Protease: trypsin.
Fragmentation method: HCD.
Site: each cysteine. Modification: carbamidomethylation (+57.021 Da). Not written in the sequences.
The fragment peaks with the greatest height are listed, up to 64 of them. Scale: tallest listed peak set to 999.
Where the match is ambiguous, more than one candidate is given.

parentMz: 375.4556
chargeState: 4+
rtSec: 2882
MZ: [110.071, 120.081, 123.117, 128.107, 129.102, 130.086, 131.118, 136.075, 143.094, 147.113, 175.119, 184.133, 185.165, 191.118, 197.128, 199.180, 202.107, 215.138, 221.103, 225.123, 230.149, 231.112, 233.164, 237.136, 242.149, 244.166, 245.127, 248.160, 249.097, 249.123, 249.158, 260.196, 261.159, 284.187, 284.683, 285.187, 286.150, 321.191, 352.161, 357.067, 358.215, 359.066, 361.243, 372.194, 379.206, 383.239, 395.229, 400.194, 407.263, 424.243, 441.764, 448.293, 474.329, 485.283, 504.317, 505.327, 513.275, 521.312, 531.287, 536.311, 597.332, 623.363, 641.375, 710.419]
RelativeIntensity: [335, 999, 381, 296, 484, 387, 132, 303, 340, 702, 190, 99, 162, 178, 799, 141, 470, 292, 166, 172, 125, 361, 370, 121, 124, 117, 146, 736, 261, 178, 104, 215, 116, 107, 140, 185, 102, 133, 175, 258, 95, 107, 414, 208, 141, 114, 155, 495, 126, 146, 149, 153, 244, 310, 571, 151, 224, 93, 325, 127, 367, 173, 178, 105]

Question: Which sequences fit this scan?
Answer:
- RENLEFIDVHVK | 99%

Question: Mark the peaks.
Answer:
imm. H	110.071
imm. F	120.081
y1-H2O+	129.102
y1-NH3+	130.086
y1+	147.113
b2+	286.150
int(DVH)	352.161
a3+	372.194
y3+	383.239
b3+	400.194
a4+	485.283
b4+	513.275
y5+	597.332
y6+	710.419

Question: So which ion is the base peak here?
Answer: mz=120.081; ion=imm. F; description=the immonium ion of phenylalanine

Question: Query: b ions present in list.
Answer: b2, b3 and b4.

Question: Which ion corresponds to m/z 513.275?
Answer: m/z 513.275 is assigned as b4+, that is, the first 4 residues (RENL), charge 1+.